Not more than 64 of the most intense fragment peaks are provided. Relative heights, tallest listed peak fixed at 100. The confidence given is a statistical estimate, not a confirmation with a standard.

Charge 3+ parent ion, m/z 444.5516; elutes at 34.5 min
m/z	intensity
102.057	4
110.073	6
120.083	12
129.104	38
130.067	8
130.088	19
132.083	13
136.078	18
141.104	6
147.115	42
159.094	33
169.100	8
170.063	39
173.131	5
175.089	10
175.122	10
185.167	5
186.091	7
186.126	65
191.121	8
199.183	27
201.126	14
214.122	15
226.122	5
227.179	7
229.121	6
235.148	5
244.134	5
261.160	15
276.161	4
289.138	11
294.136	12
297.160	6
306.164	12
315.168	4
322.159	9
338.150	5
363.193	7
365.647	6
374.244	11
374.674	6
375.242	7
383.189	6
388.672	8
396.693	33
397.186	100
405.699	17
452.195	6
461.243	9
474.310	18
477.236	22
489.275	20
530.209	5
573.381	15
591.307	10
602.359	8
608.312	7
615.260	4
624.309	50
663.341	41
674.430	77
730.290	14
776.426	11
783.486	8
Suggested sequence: AEHNYDLDINK [0.99]
PTMs: none | Calculated monoisotopic mass: 1330.6153 Da | Share of listed intensity explained: 21% | Backbone bonds with an ion: 8 of 10 | From protein: Large ribosomal subunit protein uL22 (rplV, A0A1D2LCI4) | Residues: 62-72 | Species: Brochothrix thermosphacta | Observed mass: 1330.633 Da | Order not shown by the fragments: A1-H3
Fragment matches: y_1 at 147.115 | y_1-H2O at 129.104 | y_4 at 489.275 | y_1-NH3 at 130.088 | imm Y at 136.078 | y_2 at 261.160 | b_6 at 730.290 | y_3 at 374.244 | y_5 at 602.359 | b_4 at 452.195 | b_6++ at 365.647 | imm H at 110.073 | y_2-NH3 at 244.134 | b_3 at 338.150 | imm E at 102.057 | b_5 at 615.260

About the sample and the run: The sample: material: bacterial cells; medium: meat simulation medium; time: exponential growth phase. Digestion: trypsin. Setup: Q Exactive HF-X, HCD.